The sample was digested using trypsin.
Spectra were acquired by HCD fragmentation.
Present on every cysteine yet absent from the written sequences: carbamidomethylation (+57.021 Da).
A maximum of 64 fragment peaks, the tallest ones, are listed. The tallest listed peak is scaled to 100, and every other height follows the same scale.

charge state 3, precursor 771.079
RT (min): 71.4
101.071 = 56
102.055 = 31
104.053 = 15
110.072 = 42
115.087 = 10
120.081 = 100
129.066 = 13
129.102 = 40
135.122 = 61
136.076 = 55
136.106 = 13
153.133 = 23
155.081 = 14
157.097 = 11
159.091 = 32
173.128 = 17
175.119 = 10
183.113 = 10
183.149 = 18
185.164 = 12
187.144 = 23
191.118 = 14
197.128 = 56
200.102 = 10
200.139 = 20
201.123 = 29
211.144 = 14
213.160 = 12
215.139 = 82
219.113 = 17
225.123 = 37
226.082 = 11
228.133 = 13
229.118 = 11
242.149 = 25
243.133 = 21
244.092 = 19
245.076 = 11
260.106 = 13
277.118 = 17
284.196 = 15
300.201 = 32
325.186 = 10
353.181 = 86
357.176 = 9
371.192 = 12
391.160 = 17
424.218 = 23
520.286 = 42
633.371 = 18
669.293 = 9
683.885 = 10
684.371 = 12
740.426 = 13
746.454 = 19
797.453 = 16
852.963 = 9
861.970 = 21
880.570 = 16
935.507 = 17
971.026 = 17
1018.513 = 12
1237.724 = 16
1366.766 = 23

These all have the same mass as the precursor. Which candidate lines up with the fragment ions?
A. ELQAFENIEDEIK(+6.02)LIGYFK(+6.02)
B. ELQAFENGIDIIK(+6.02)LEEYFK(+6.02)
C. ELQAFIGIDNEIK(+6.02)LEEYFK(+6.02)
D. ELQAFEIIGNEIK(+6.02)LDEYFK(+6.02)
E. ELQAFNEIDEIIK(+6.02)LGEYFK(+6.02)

Which one? A, ELQAFENIEDEIK(+6.02)LIGYFK(+6.02).

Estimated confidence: 99%
Peak labels:
ion	m/z
immonium Q	101.071
a1+	102.055
immonium F	120.081
y1-H2O+	135.122
immonium Y	136.076
y1-NH3+	136.106
y1+	153.133
internal AF-CO	191.118
internal QA	200.102
internal NI-CO	200.139
a2+	215.139
internal AF	219.113
b2-H2O+	225.123
internal EN-H2O	226.082
internal NI	228.133
internal LQ	242.149
b2+	243.133
internal EN	244.092
internal ED	245.076
internal FE	277.118
internal LIG	284.196
y2+	300.201
b3-H2O+	353.181
internal ENI	357.176
b3+	371.192
internal FEN	391.160
b4-H2O+	424.218
y4+	520.286
y5+	633.371
y11++	683.885
y12++	740.426
y6+	746.454
y13++	797.453
y14-H2O++	852.963
y14++	861.970
y7+	880.570
y15++	935.507
y16++	971.026
y10+	1237.724
y11+	1366.766